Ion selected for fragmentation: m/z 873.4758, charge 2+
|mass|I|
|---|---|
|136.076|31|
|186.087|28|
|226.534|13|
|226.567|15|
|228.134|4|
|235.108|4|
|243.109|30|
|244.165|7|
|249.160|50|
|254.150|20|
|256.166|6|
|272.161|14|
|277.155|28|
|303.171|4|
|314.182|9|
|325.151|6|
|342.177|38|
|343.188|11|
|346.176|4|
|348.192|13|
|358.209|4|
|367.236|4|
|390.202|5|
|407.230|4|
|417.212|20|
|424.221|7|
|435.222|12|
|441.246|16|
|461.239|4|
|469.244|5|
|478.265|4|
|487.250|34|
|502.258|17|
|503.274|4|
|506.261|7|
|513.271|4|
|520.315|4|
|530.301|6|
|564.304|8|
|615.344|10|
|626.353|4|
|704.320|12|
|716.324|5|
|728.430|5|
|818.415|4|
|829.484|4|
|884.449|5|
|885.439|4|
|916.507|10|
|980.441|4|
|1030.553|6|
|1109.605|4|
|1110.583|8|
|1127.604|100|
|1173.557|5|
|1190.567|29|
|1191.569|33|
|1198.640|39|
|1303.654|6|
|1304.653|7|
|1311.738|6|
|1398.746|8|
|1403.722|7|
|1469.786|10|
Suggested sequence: YIASLAPNSTLLGSNPK (99%)
Chemical formula: C78H128N20O25
Calculated mass: 1744.9359 Da
Share of listed intensity explained: 54%
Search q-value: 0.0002
Protein: Elongation factor 1-gamma (FOMPIDRAFT_1025472, S8DUG1)
Location: 76-92
Neutral mass: 1744.937 Da
Fragment matches: immonium Y 136.076 | y2 244.165 | a2 249.160 | internal-IAS-H2O 254.150 | internal-IAS 272.161 | b2 277.155 | b3 348.192 | y3 358.209 | a4 407.230 | b4-H2O 417.212 | b4 435.222 | y5 502.258 | b5-H2O 530.301 | y11++ 564.304 | y6 615.344 | internal-PNSTLL 626.353 | y7 728.430 | y8 829.484 | y9 916.507 | y10 1030.553 | y11-H2O 1109.605 | y11-NH3 1110.583 | y11 1127.604 | y12 1198.640 | y13 1311.738 | y14 1398.746 | y15 1469.786

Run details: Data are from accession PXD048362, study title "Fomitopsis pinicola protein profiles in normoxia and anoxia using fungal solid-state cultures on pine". Organism(s): Fomitopsis pinicola. Protease: trypsin. Mass spectrometer: Orbitrap Exploris 480.